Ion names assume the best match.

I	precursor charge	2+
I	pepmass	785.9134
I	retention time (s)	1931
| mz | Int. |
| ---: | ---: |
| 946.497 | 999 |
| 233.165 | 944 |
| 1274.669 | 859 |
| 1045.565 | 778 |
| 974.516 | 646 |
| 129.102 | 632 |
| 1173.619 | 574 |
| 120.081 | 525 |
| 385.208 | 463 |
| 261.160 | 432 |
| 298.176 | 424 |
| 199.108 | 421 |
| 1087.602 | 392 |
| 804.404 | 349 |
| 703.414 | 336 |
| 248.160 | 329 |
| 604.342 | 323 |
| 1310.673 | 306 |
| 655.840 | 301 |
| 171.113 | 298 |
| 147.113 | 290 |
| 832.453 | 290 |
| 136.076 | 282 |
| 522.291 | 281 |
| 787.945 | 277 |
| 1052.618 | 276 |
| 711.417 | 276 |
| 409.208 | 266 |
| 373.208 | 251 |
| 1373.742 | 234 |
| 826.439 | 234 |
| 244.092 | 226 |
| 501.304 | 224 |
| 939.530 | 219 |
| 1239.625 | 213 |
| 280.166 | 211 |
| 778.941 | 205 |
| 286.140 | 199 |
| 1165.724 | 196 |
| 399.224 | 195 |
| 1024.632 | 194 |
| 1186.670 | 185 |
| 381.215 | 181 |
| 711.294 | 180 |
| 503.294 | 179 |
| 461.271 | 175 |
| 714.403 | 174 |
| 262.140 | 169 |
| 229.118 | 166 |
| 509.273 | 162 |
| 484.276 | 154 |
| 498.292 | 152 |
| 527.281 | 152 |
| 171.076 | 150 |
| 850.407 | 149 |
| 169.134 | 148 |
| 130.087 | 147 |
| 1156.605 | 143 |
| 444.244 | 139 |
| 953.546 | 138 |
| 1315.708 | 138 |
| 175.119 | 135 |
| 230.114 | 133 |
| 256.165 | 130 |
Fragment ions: 147.113 (y1); 248.160 (y2); 461.271 (y4); 711.417 (y6); 826.439 (y7); 939.530 (y8); 1239.625 (y10); 1310.673 (y11); 655.840 (y11^2+); 261.160 (b2); 129.102 (y1-18); 130.087 (y1-17); 444.244 (y4-17); 233.165 (a2); 120.081 (immonium F)
Top hit: FIAD[Carbamidomethyl]QLDHLNVTK
Match confidence: 75%
Alternative assignments: something else [25%]

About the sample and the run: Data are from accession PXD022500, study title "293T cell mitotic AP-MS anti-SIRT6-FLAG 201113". Organism of origin: Homo sapiens. Recorded for this sample: strain: HEK293T; material: cells; treatment: paclitaxel (mitotic arrest); time: mitosis; medium: DMEM with 10% fetal bovine serum; extract: anti-FLAG immunoprecipitation, in-gel digest. enzyme=trypsin. Mass spectrometer: Q Exactive HF. Fragmentation method: HCD.